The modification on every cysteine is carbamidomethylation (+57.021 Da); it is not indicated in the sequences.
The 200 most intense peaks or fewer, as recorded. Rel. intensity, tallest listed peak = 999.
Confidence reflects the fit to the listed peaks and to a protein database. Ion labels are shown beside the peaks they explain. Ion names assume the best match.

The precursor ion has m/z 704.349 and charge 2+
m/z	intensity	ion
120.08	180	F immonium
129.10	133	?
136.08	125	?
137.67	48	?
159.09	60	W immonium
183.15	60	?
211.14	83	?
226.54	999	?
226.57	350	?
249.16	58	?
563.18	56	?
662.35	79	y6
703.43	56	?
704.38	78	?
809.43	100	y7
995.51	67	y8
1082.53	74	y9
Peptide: IDPSWFALESSR
Probability: 0.90
PTMs: none
Formula: C64H94N16O20
Share of listed intensity explained: 21%
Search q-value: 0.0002
Order taken from the database: I1-P3, A7-R12

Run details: The biological material was derived from Fomitopsis pinicola. The peptides come from proteins digested with trypsin. Instrument: Orbitrap Exploris 480.